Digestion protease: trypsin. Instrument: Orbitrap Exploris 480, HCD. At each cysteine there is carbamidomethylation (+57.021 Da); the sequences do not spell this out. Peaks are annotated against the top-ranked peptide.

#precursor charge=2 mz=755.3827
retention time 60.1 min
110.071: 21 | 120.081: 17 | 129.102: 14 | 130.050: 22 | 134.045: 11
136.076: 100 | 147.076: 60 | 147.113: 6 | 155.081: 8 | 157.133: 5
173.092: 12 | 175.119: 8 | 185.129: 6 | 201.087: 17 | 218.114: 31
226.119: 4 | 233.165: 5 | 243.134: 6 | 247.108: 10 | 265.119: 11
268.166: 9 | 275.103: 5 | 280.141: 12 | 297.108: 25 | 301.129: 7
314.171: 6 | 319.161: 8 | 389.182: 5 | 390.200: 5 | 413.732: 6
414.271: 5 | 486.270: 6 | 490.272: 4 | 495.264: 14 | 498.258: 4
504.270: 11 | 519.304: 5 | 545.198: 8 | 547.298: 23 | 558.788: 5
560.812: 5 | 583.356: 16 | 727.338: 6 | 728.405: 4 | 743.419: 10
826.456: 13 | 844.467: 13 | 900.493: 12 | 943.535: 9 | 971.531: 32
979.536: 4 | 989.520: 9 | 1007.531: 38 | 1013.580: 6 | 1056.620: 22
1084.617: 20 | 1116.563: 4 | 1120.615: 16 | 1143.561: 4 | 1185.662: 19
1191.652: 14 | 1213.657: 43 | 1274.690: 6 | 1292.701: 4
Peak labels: {"y1 +D": 134.045, "y2 +Y": 297.108, "b2 +AE": 201.087, "b3 +L": 314.171, "b5 +LR": 583.356, "b8 +PGY": 900.493, "b9 +A": 971.531, "b9^2+": 486.270, "b10 +I": 1084.617, "b11 +E": 1213.657, "a2": 173.092, "a9": 943.535, "a10": 1056.620, "a11": 1185.662, "int PGYA": 389.182, "immonium Y": 136.076}
Assignment: AELLRPGYAIEYD
Confidence in the match: almost certain
Could also be: none found
Calculated monoisotopic mass: 1508.7511 Da
Mass error: -0.2 ppm
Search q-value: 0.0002
Termini: one end was not made by the enzyme
Residues the ladder does not order: A1-E2, L4-R5, P6-Y8